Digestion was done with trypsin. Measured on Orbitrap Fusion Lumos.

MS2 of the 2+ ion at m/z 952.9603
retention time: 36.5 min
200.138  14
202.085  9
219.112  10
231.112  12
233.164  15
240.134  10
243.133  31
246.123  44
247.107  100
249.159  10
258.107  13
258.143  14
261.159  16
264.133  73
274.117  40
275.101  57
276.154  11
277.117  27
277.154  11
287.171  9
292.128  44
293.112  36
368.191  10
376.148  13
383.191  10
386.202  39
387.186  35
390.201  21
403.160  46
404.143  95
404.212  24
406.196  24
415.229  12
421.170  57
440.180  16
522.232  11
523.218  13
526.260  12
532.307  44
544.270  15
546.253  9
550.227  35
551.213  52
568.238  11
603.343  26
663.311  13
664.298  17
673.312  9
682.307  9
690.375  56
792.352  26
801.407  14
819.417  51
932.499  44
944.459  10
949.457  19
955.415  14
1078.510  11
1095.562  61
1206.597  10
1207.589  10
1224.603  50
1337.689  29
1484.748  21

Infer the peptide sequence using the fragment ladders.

Precursor (2+) at m/z 952.9603: neutral mass 1903.906 Da.

y-ion ladder, read starting at the C-terminus, from H2O plus a proton (19.018):
y2 276.154: +257.136 = a mass that would fit A + W, or E + K, or R + T
y3 404.212: +128.058 = Q
y4 532.307: +128.095 = K
y5 603.343: +71.036 = A
y6 690.375: +87.032 = S
y7 819.417: +129.042 = E
y8 932.499: +113.082 = L/I
y9 1095.562: +163.063 = Y
y10 1224.603: +129.041 = E
y11 1337.689: +113.086 = L/I
y12 1484.748: +147.059 = F
Between the last y ion and the whole peptide (MH+): 420.17 = a gap that this step does not resolve

b-ion series, N-terminus onward, starting at 1.007 (a proton):
b2 292.128: +291.121 = a mass that would fit Q + Y
b3 421.170: +129.042 = E
b4 568.238: +147.068 = F

The steps fix <291.121>EFLEYLESAKQ<257.136>, where a mass stands for residues that they leave open. Any L could be I.

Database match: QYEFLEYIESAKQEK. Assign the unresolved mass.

The gap of 291.121 is QY, calculated 291.122.
The gap of 257.136 is EK, calculated 257.138.
The peptide's calculated mass is 1903.920 Da.

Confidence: 99%
Peaks accounted for: 276.154 [y2] | 404.212 [y3] | 532.307 [y4] | 603.343 [y5] | 690.375 [y6] | 819.417 [y7] | 932.499 [y8] | 1095.562 [y9] | 1224.603 [y10] | 1337.689 [y11] | 1484.748 [y12] | 292.128 [b2] | 421.170 [b3] | 568.238 [b4] | 258.143 [y2-H2O] | 386.202 [y3-H2O] | 387.186 [y3-NH3] | 801.407 [y7-H2O] | 1206.597 [y10-H2O] | 1207.589 [y10-NH3] | 274.117 [b2-H2O] | 275.101 [b2-NH3] | 403.160 [b3-H2O] | 404.143 [b3-NH3] | 550.227 [b4-H2O] | 551.213 [b4-NH3] | 663.311 [b5-H2O] | 664.298 [b5-NH3] | 792.352 [b6-H2O] | 955.415 [b7-H2O] | 264.133 [a2] | 944.459 [prec-NH3++] | 200.138 [int(AK)] | 233.164 [int(FL-CO)] | 243.133 [int(LE)] | 249.159 [int(YI-CO)] | 258.107 [int(QE)] | 261.159 [int(FL)] | 277.117 [int(EF)] | 277.154 [int(YI)] | 287.171 [int(SAK)] | 293.112 [int(YE)] | 390.201 [int(EFL)] | 406.196 [int(LEY)] | 415.229 [int(SAKQ)] | 440.180 [int(YEF)]